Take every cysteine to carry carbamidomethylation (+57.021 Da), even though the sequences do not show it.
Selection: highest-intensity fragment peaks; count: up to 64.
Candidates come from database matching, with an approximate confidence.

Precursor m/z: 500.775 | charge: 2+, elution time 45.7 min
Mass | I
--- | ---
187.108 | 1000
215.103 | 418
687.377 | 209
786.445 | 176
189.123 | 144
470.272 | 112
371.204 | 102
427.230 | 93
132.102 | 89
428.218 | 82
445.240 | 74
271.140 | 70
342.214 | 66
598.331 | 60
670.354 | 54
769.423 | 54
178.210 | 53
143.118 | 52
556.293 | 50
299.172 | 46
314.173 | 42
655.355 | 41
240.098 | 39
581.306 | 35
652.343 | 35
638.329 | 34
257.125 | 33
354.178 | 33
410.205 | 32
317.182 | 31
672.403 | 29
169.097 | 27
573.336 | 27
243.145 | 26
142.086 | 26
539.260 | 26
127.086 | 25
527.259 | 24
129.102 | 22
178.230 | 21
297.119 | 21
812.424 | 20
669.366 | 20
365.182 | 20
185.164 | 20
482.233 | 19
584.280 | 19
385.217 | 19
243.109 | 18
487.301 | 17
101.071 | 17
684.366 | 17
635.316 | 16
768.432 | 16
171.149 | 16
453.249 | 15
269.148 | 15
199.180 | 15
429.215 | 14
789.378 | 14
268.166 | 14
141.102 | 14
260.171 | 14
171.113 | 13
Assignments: 132.102 y1 +L; 189.123 y2 +G; 317.182 y3 +Q; 445.240 y4 +Q; 687.377 y5 +K(+114.04); 786.445 y6 +V; 215.103 b2 +DV; 314.173 b3 +V; 684.366 b5 +K(+114.04)Q; 812.424 b6 +Q; 171.113 y2-H2O; 299.172 y3-H2O; 427.230 y4-H2O; 428.218 y4-NH3; 670.354 y5-NH3; 769.423 y6-NH3; 385.217 y6-NH3(2+); 187.108 a2; 257.125 internal QQ; 342.214 internal VK(+114.04); 371.204 internal K(+114.04)Q; 470.272 internal VK(+114.04)Q; 598.331 internal VK(+114.04)QQ; 101.071 Q immonium
Putative peptide: DVVK(+114.04)QQGL
How sure: confident, 99%
Chemical formula: C42H73N13O15 | Order not shown by the fragments: D1-V2

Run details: The sample comes from Homo sapiens. Experimental condition: strain: HEK293T; material: cells; genotype: mysterin wild type overexpression; extract: K-ε-GG ubiquitin remnant peptide enrichment. The proteins had been digested by trypsin. Recorded with HCD fragmentation (instrument: Orbitrap Fusion Lumos).